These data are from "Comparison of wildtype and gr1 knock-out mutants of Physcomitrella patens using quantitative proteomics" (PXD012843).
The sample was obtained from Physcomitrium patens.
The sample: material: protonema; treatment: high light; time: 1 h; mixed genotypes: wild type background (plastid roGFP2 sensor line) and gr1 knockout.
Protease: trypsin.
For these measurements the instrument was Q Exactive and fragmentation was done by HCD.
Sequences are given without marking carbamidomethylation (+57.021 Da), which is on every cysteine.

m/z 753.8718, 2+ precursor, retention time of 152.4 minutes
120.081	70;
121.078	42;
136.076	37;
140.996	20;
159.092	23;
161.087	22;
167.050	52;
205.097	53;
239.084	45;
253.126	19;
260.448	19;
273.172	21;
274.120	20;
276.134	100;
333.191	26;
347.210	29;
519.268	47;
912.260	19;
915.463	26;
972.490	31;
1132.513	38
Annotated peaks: imm(F) = 120.081; imm(W) = 159.092; b2 = 205.097; b3 = 276.134; y2 = 333.191; y3 = 519.268; y7 = 915.463; y8 = 972.490; y9 = 1132.513
Putative IDs:
- FGAVCGPEAVWWK, probability 0.90
Mods: only the fixed ones
Monoisotopic mass: 1505.7126 Da
Matched intensity: 55%
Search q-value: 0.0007